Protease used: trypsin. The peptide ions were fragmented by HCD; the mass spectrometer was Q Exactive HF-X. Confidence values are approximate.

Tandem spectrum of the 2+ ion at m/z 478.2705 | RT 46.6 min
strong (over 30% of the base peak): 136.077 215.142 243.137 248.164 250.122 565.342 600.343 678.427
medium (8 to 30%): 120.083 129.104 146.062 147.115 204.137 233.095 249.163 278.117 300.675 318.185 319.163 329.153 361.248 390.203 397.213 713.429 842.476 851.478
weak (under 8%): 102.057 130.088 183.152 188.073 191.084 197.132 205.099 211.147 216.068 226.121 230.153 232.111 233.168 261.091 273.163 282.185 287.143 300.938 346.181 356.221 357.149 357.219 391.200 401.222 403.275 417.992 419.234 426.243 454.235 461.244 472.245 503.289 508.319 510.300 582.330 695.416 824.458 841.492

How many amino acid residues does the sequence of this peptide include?
8 residues in total.

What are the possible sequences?
1) NYIGFITK (near certain)

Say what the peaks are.
a2 = 250.12; y5 = 565.34; y6 = 678.43; imm(Y) = 136.08; y2 = 248.16; internal IGF = 318.19; b2 = 278.12; imm(F) = 120.08; y1 = 147.12; y3 = 361.25; y1-H2O = 129.10; b3 = 391.20; internal GFIT = 419.23; y2-H2O = 230.15; b2-NH3 = 261.09; y4 = 508.32; y1-NH3 = 130.09; y7 = 841.49; y7-NH3 = 824.46
Likely co-fragmented peptide: IEIPLADGK, charge 2, m/z 478.28; its peaks: y2 = 204.14; b2 = 243.14; y3 = 319.16; b3 = 356.22; y4 = 390.20; y5 = 503.29; y6 = 600.34; y7 = 713.43; y8 = 842.48